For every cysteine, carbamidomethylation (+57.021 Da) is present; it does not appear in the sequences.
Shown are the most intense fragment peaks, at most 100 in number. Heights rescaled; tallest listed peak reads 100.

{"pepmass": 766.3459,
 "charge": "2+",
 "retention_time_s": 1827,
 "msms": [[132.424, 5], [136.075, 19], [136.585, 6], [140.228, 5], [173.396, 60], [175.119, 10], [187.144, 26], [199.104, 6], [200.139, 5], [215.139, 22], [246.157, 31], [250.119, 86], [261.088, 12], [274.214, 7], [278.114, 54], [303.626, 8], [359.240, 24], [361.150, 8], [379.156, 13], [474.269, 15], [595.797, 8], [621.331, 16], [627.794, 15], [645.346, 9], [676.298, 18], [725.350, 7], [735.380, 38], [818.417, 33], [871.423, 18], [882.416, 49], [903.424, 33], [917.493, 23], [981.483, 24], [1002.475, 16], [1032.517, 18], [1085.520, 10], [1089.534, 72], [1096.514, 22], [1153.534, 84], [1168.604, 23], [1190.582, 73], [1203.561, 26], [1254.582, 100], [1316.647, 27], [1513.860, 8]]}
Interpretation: NYTGDVM(ox)NFDIAR [0.99]
Mods: oxidation on M7 | Explained intensity: 68% | Backbone bonds with an ion: 11 of 12 | Taxon: Ferrimicrobium acidiphilum | Neutral mass: 1530.677 Da
Peak annotations: 1254.582 is y_11; 250.119 is a_2; 1153.534 is y_10; 1190.582 is y_11-64; 1089.534 is y_10-64; 278.114 is b_2; 882.416 is y_7; 735.380 is y_6; 818.417 is y_7-64; 246.157 is y_2; 359.240 is y_3; 981.483 is y_8; 1096.514 is y_9; 136.075 is imm Y; 1032.517 is y_9-64; 621.331 is y_5; 474.269 is y_4; 627.794 is y_11^2; 261.088 is b_2-17; 175.119 is y_1; 595.797 is y_11-64^2; 361.150 is b_3-18

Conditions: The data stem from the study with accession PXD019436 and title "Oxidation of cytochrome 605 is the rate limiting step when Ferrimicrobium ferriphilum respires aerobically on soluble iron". Sample origin: Ferrimicrobium acidiphilum DSM 19497. Experimental condition: run type: fraction series; strain: DSM 19497; material: cells; fraction: basic reverse phase fraction 07. Protease: trypsin. Mass spectrometer: Orbitrap Fusion. Fragmentation method: HCD.